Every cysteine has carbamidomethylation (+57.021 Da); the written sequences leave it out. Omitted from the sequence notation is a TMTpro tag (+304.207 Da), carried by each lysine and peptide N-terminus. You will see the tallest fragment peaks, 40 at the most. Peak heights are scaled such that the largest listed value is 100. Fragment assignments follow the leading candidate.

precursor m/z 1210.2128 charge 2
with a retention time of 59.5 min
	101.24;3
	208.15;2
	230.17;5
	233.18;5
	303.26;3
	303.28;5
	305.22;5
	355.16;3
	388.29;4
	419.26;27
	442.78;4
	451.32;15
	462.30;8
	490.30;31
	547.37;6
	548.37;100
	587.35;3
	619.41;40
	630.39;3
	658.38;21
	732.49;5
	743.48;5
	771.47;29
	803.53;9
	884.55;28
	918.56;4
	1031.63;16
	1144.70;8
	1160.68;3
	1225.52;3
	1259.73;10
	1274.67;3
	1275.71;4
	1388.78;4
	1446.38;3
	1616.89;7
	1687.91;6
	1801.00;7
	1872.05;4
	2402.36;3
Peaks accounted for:
tag ion	305.22
b1	419.26
y1	451.32
a2	462.30
b2	490.30
y2	548.37
b3	587.35
y3	619.41
a4	630.39
b4	658.38
y4	732.49
a5	743.48
b5	771.47
y5	803.53
b6	884.55
y6	918.56
b7	1031.63
b8	1144.70
y8	1160.68
b9	1259.73
y9	1275.71
b10	1388.78
b12	1616.89
b13	1687.91
b14	1801.00
b15	1872.05
Sequences that fit:
#1 NAPAIIFIDELDAIAPK: firm
Monoisotopic mass: 2418.4019 Da | Precursor error: +3.8 ppm | Share of listed intensity explained: 89% | Bond coverage: 16 of 16 | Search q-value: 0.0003 | Taxon: Homo sapiens | Neutral mass: 2418.411 Da | Residues the ladder does not order: none

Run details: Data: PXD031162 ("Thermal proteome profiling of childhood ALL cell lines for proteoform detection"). Organism: Homo sapiens. The sample: material: cells; health: childhood B cell precursor acute lymphoblastic leukemia; extract: soluble protein after heat treatment; fraction: 57. Protease used: trypsin. Acquired on Q Exactive HF with HCD.